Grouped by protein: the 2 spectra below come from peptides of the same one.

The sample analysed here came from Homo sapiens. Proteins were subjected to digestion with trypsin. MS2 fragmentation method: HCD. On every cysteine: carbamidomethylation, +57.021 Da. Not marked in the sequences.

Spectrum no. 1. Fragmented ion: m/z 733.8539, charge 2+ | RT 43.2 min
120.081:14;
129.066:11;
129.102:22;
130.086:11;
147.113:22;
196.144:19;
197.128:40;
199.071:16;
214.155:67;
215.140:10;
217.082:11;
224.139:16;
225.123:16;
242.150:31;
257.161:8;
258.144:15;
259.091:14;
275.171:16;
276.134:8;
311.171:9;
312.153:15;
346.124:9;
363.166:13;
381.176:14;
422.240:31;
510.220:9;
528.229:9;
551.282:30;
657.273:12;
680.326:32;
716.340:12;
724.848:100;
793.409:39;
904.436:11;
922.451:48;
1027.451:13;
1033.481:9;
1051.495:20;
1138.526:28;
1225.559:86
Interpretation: QLSSEELEQ(deam)FQK
How sure: 0.99
Fragment annotation:
120.081 → F immonium
129.102 → y1-H2O
130.086 → y1-NH3
147.113 → y1
199.071 → int(SE-H2O)
214.155 → a2
217.082 → int(SE)
224.139 → b2-H2O
225.123 → b2-NH3
242.150 → b2
257.161 → y2-H2O
258.144 → y2-NH3
259.091 → int(EE)
275.171 → y2
276.134 → int(FQ)
311.171 → b3-H2O
312.153 → b3-NH3
346.124 → int(SEE)
422.240 → y3
528.229 → b5-NH3
551.282 → y4
657.273 → b6-NH3
680.326 → y5
724.848 → precursor-H2O^2
793.409 → y6
904.436 → y7-H2O
922.451 → y7
1027.451 → b9-H2O
1033.481 → y8-H2O
1051.495 → y8
1138.526 → y9
1225.559 → y10

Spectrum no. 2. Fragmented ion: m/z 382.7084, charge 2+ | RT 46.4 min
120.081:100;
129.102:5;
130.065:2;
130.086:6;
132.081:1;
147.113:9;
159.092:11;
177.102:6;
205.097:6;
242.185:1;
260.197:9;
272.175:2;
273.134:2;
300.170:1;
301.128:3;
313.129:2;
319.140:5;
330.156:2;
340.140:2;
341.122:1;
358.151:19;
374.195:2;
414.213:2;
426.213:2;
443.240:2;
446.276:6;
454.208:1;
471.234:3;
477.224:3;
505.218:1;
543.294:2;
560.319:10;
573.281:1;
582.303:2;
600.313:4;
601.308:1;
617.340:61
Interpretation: FGNWLK
How sure: 0.98
Fragment annotation:
120.081 → F immonium
129.102 → y1-H2O
130.086 → y1-NH3
147.113 → y1
159.092 → W immonium
177.102 → a2
205.097 → b2
242.185 → y2-H2O
260.197 → y2
272.175 → int(WL-CO)
300.170 → int(WL)
301.128 → b3-H2O
319.140 → b3
358.151 → int(GNW)
374.195 → precursor-NH3^2
414.213 → int(NWL)
446.276 → y3
471.234 → int(GNWL)
477.224 → a4
505.218 → b4
543.294 → y4-NH3
560.319 → y4
600.313 → y5-NH3
617.340 → y5

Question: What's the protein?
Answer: Isoleucine--tRNA ligase, cytoplasmic (IARS1, P41252).

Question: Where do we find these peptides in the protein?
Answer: FGNWLK (445-450), QLSSEELEQFQK (918-929).

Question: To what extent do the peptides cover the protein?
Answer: The coverage comes to 18 of 1262 residues, or 1%.